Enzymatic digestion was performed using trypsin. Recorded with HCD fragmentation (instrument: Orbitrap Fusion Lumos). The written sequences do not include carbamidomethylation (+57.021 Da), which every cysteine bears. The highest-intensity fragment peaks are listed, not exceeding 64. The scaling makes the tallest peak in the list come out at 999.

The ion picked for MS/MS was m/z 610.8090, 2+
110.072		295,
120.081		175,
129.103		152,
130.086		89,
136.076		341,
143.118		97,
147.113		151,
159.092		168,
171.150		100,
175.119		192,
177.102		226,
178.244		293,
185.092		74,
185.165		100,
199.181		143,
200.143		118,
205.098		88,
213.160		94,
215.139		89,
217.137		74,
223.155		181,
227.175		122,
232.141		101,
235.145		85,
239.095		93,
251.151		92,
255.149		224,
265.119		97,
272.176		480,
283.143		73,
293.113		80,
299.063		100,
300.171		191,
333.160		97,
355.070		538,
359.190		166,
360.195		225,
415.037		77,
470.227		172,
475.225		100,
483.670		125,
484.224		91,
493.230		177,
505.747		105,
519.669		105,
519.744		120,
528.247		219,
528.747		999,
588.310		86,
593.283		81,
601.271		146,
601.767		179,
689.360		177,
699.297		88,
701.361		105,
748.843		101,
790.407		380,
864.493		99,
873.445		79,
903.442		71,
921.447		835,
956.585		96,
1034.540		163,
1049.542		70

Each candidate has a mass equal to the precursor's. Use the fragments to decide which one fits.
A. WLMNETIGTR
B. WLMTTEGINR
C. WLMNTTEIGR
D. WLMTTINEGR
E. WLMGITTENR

It is D, WLMTTINEGR. Series b and y, matched ions: 5 for A, 7 for B, 6 for C, 9 for D and 5 for E.

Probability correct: 99%
Peak annotations:
- 175.119: y1
- 232.141: y2
- 475.225: y4
- 588.310: y5
- 689.360: y6
- 790.407: y7
- 921.447: y8
- 1034.540: y9
- 300.171: b2
- 903.442: y8-H2O
- 272.176: a2
- 159.092: W immonium